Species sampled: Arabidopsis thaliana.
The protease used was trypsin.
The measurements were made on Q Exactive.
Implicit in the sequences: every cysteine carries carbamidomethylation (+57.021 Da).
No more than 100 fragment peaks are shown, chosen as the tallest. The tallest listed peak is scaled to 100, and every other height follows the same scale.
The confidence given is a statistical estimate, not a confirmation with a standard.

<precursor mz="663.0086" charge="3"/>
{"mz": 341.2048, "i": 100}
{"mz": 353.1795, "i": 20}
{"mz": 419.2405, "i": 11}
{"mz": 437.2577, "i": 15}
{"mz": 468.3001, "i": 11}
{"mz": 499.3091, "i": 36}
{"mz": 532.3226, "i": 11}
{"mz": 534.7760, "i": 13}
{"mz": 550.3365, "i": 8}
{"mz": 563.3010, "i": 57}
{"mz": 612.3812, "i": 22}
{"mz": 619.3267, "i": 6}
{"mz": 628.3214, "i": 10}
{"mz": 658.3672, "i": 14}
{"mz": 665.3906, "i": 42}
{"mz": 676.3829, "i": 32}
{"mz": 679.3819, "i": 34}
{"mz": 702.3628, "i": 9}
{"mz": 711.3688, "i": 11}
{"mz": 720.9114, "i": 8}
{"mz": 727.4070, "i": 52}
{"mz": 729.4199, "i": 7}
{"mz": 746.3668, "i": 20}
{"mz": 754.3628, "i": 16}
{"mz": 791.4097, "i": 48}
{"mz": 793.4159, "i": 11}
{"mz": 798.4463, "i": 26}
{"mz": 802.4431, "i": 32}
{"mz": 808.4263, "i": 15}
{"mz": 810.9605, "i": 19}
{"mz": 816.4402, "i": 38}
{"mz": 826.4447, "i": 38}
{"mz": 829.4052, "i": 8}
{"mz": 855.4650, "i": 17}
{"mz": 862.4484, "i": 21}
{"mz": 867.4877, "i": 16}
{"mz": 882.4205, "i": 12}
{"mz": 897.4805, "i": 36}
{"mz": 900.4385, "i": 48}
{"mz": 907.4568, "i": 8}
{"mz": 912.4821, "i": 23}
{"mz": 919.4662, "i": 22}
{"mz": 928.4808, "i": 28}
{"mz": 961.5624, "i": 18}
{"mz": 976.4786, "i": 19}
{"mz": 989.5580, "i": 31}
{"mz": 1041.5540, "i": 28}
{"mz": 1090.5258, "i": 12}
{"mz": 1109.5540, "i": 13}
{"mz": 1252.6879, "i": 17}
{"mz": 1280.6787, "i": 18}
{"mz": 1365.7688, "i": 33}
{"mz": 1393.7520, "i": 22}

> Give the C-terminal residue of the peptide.
Arginine, R.

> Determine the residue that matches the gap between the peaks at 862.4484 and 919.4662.
The gap amounts to 57.0178; the matching residue is glycine (G) at residue mass 57.0215.

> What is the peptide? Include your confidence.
{"VVHTIEFANGGADIQIM(+15.99)R": "99%"}

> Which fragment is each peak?
mz,ion
563.3010,y4
727.4070,y6-CH4SO
791.4097,y6
826.4447,b7
897.4805,b8
679.3819,b6
676.3829,y5
798.4463,y7-CH4SO
919.4662,y8
612.3812,y5-CH4SO
862.4484,y7
976.4786,y9
855.4650,y8-CH4SO
808.4263,b7-H2O
437.2577,b4
534.7760,b10++
1090.5258,y10
532.3226,b5-H2O
419.2405,b4-H2O
550.3365,b5

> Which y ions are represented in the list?
y4, y5, y6, y7, y8, y9 and y10.